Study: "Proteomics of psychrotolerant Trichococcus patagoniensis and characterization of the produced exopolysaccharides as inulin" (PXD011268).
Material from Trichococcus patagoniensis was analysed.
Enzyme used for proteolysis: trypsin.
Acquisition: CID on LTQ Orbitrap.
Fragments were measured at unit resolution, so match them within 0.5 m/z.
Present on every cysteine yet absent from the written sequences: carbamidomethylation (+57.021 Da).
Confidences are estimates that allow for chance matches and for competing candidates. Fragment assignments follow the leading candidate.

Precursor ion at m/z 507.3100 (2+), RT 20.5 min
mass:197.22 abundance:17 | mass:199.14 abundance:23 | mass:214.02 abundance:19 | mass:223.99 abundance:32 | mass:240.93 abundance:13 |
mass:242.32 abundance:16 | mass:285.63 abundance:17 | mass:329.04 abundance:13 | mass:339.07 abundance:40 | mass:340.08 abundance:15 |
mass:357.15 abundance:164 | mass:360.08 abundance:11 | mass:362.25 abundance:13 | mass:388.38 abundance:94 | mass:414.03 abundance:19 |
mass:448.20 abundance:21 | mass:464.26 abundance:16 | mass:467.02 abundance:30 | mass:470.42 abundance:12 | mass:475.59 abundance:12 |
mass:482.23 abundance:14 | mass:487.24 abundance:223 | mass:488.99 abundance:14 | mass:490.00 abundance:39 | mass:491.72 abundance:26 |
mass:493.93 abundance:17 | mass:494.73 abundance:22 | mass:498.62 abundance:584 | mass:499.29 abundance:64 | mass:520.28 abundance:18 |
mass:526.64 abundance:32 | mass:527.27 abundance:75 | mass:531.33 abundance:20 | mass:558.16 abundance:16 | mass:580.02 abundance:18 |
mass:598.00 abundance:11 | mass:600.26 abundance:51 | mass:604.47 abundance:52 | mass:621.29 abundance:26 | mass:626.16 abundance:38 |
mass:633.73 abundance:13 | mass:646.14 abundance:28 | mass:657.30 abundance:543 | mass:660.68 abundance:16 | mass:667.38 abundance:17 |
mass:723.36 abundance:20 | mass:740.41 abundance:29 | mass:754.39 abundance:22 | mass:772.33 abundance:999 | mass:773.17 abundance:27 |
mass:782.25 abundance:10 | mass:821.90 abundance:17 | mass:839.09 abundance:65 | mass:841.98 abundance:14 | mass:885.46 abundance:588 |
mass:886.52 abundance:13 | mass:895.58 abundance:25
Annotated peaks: y3 (388.38) | y4 (487.24) | y5 (600.26) | y6 (657.30) | y7 (772.33) | y8 (885.46) | b3 (357.15) | b5 (527.27) | b7 (740.41) | y7-H2O (754.39) | b2-H2O (223.99) | b3-H2O (339.07) | a5 (499.29) | p-H2O 2+ (498.62) | y7 iso1 (773.17) | y8 iso1 (886.52)
Candidate sequences:
#1 KIDGIVNVR [99%]
Mods: none | Calculated monoisotopic mass: 1012.6029 Da | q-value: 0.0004 | From protein: D-3-phosphoglycerate dehydrogenase (C8U37_105167, A0A2T5IN82) | Residues: 377-385 | Taxon: Trichococcus patagoniensis | Stretches of unproven order: V8-R9